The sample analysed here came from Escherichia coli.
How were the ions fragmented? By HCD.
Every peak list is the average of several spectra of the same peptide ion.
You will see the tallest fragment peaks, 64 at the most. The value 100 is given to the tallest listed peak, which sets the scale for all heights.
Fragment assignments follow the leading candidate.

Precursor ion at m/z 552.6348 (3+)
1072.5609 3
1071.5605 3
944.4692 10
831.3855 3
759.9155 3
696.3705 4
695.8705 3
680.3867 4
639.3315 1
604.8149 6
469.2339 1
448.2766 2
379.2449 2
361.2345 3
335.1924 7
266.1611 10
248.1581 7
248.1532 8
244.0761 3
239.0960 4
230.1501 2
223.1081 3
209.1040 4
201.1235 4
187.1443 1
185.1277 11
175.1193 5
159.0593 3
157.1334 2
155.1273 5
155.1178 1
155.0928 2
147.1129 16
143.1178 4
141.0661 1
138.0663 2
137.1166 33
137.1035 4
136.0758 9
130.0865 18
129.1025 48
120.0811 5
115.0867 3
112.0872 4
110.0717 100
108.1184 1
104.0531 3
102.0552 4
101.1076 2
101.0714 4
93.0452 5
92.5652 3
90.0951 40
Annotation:
y1 +K 147.1129
y2 +T 248.1581
y3 +S 335.1924
y4 +I 448.2766
y11^2 639.3315
y12^2 +L 695.8705
y13^2 +K 759.9155
b2 +HK 266.1611
b3 +L 379.2449
b6 +GLM 680.3867
b10^2 604.8149
y1-H2O 129.1025
y1-NH3 130.0865
y2-H2O 230.1501
b2-H2O 248.1532
b3-H2O 361.2345
internal IS 201.1235
imm(Q) 101.0714
imm(K) 101.1076
imm(E) 102.0552
imm(M) 104.0531
imm(H) 110.0717
imm(R-NH3) 112.0872
y12^2 iso1 696.3705
Plausible peptides:
1. HKLGLMREQDISTK 99%
Matched intensity: 60%; Bonds covered: 8 of 13; Protein's organism: Escherichia coli; Residues the ladder does not order: G4-M6, R7-D10